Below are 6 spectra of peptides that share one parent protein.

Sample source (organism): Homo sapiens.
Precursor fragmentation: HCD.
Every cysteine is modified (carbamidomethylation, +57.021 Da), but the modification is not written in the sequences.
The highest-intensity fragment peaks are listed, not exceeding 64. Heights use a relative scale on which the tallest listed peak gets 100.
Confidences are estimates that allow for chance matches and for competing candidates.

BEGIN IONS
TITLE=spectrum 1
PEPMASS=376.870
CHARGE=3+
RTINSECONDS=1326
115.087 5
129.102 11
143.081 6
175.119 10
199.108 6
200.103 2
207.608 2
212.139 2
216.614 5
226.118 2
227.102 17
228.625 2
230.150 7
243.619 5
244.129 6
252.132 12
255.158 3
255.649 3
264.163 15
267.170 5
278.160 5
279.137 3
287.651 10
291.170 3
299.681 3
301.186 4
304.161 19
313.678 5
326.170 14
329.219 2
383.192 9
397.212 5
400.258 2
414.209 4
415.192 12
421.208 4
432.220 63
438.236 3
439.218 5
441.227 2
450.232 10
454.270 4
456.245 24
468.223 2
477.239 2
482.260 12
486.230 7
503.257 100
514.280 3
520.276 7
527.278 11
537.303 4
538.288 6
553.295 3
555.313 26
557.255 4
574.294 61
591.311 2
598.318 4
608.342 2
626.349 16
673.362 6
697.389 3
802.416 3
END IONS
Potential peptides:
- TKPEVAAQER, probability 0.99
Assigned peaks: 175.119 is y1, 304.161 is y2, 432.220 is y3, 216.614 is y3++, 503.257 is y4, 252.132 is y4++, 574.294 is y5, 287.651 is y5++, 673.362 is y6, 450.232 is y8++, 514.280 is y9++, 230.150 is b2, 456.245 is b4, 228.625 is b4++, 555.313 is b5, 278.160 is b5++, 626.349 is b6, 313.678 is b6++, 697.389 is b7, 414.209 is y3-H2O, 415.192 is y3-NH3, 207.608 is y3-H2O++, 486.230 is y4-NH3, 243.619 is y4-NH3++, 279.137 is y5-NH3++, 441.227 is y8-H2O++, 212.139 is b2-H2O, 438.236 is b4-H2O, 439.218 is b4-NH3, 537.303 is b5-H2O, 538.288 is b5-NH3, 608.342 is b6-H2O, 115.087 is int. AA-CO, 143.081 is int. AA, 199.108 is int. PE-CO, 200.103 is int. AQ, 227.102 is int. PE, 326.170 is int. PEV

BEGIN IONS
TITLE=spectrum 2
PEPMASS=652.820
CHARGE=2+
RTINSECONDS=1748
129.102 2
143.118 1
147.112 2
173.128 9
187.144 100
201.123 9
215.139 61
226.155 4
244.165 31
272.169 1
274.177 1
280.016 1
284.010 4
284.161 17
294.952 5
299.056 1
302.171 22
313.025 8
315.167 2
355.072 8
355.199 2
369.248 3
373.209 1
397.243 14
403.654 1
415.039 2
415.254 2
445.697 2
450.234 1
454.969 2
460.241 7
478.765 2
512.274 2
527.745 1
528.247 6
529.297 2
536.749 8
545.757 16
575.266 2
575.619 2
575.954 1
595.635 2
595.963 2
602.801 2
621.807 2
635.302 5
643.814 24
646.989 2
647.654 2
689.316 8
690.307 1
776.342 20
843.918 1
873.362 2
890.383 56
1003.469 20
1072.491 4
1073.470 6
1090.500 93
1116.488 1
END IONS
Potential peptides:
- TLSLNSNDSEPK, probability 0.99
Assigned peaks: 147.112 is y1, 244.165 is y2, 373.209 is y3, 460.241 is y4, 575.266 is y5, 689.316 is y6, 776.342 is y7, 890.383 is y8, 445.697 is y8++, 1003.469 is y9, 1090.500 is y10, 545.757 is y10++, 215.139 is b2, 302.171 is b3, 415.254 is b4, 529.297 is b5, 129.102 is y1-H2O, 226.155 is y2-H2O, 355.199 is y3-H2O, 873.362 is y8-NH3, 1072.491 is y10-H2O, 1073.470 is y10-NH3, 536.749 is y10-H2O++, 284.161 is b3-H2O, 397.243 is b4-H2O, 512.274 is b5-NH3, 187.144 is a2, 274.177 is a3, 643.814 is p-H2O++, 173.128 is int. LS-CO, 201.123 is int. LS, 315.167 is int. SLN

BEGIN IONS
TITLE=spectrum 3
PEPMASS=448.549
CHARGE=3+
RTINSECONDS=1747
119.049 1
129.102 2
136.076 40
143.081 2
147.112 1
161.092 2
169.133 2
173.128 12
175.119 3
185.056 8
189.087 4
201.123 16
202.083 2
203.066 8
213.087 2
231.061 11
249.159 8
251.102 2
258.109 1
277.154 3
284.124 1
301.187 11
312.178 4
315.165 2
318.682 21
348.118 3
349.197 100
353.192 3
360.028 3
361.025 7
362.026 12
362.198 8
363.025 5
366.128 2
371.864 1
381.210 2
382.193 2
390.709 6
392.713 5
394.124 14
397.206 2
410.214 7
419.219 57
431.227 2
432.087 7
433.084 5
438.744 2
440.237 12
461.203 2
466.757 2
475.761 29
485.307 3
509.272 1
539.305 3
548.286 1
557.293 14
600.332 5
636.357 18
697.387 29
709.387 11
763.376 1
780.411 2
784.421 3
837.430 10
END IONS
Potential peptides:
- DDYLGGSPVQHR, probability 0.99
Assigned peaks: 175.119 is y1, 312.178 is y2, 440.237 is y3, 539.305 is y4, 636.357 is y5, 318.682 is y5++, 362.198 is y6++, 780.411 is y7, 390.709 is y7++, 837.430 is y8, 419.219 is y8++, 475.761 is y9++, 557.293 is y10++, 371.864 is y10+++, 231.061 is b2, 394.124 is b3, 353.192 is y6-H2O++, 763.376 is y7-NH3, 382.193 is y7-NH3++, 410.214 is y8-H2O++, 466.757 is y9-H2O++, 548.286 is y10-H2O++, 203.066 is a2, 366.128 is a3, 202.083 is int. GGS, 249.159 is int. YL-CO, 277.154 is int. YL, 315.165 is int. LGGS, 136.076 is Imm-Y

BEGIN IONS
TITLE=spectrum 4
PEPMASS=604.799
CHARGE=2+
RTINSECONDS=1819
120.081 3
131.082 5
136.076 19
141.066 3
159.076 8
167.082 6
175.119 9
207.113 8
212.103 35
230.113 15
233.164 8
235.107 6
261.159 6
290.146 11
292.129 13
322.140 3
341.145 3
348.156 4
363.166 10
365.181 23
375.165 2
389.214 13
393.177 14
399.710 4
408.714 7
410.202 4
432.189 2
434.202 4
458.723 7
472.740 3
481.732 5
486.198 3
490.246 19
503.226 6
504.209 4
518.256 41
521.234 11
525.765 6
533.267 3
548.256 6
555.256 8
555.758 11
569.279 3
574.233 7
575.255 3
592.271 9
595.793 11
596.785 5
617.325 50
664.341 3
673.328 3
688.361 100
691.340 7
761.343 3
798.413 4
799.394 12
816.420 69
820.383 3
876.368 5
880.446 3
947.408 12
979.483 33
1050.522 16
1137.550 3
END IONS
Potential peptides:
- ASAYQAVEVDR, probability 0.99
Assigned peaks: 175.119 is y1, 290.146 is y2, 389.214 is y3, 518.256 is y4, 617.325 is y5, 688.361 is y6, 816.420 is y7, 408.714 is y7++, 979.483 is y8, 490.246 is y8++, 1050.522 is y9, 525.765 is y9++, 1137.550 is y10, 569.279 is y10++, 159.076 is b2, 230.113 is b3, 393.177 is b4, 521.234 is b5, 592.271 is b6, 691.340 is b7, 820.383 is b8, 798.413 is y7-H2O, 799.394 is y7-NH3, 399.710 is y7-H2O++, 481.732 is y8-NH3++, 141.066 is b2-H2O, 212.103 is b3-H2O, 375.165 is b4-H2O, 503.226 is b5-H2O, 504.209 is b5-NH3, 673.328 is b7-H2O, 131.082 is a2, 365.181 is a4, 595.793 is p-H2O++, 207.113 is int. AY-CO, 235.107 is int. AY, 292.129 is int. YQ, 322.140 is int. SAY, 363.166 is int. AYQ, 434.202 is int. AYQA, 136.076 is Imm-Y

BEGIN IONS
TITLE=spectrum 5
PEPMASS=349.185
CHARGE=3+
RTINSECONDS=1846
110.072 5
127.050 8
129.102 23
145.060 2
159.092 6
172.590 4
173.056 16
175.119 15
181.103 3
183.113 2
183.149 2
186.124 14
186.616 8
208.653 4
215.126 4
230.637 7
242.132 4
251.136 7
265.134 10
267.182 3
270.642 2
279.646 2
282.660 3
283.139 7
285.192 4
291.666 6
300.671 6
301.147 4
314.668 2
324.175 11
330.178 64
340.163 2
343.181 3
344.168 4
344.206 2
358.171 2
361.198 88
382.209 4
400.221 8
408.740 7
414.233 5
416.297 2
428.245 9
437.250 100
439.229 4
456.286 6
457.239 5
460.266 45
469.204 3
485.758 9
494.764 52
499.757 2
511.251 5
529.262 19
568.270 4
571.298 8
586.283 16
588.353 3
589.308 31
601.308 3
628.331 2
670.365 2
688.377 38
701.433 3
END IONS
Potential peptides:
- GN(deam)GKVEVWR, probability 0.99
Assigned peaks: 175.119 is y1, 361.198 is y2, 181.103 is y2++, 460.266 is y3, 230.637 is y3++, 589.308 is y4, 688.377 is y5, 408.740 is y6++, 437.250 is y7++, 494.764 is y8++, 173.056 is b2, 358.171 is b4, 457.239 is b5, 586.283 is b6, 343.181 is b7++, 344.168 is y2-NH3, 172.590 is y2-NH3++, 571.298 is y4-H2O, 670.365 is y5-H2O, 428.245 is y7-H2O++, 485.758 is y8-H2O++, 340.163 is b4-H2O, 439.229 is b5-H2O, 568.270 is b6-H2O, 145.060 is a2, 330.178 is a4, 186.124 is int. GK, 285.192 is int. GKV, 400.221 is int. N(deam)GKV, 414.233 is int. GKVE, 159.092 is Imm-W

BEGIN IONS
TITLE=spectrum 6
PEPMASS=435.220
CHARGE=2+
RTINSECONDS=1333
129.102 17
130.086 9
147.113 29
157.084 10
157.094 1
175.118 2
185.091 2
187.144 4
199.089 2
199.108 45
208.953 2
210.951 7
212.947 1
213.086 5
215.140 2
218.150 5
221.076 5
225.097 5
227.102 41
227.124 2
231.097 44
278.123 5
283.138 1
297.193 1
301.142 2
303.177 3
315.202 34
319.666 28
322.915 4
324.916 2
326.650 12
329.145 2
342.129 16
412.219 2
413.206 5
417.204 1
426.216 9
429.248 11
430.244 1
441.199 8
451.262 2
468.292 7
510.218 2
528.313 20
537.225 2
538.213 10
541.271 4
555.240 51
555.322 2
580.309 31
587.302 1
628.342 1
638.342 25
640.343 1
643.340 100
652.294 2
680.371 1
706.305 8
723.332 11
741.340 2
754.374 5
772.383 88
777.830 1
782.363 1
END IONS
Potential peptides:
- PEDVNPAK, probability 0.99
Assigned peaks: 147.113 is y1, 218.150 is y2, 315.202 is y3, 429.248 is y4, 528.313 is y5, 643.340 is y6, 772.383 is y7, 227.102 is b2, 342.129 is b3, 441.199 is b4, 555.240 is b5, 652.294 is b6, 723.332 is b7, 129.102 is y1-H2O, 130.086 is y1-NH3, 297.193 is y3-H2O, 412.219 is y4-NH3, 754.374 is y7-H2O, 537.225 is b5-H2O, 538.213 is b5-NH3, 706.305 is b7-NH3, 199.108 is a2, 413.206 is a4, 426.216 is p-H2O++, 283.138 is int. NPA, 329.145 is int. DVN

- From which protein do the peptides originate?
  Advillin (AVIL, O75366).

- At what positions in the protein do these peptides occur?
  DDYLGGSPVQHR (83-94), TKPEVAAQER (379-388), GNGKVEVWR (393-401), ASAYQAVEVDR (455-465), TLSLNSNDSEPK (746-757), PEDVNPAK (773-780).

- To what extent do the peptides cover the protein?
  62 of its 819 residues (8%).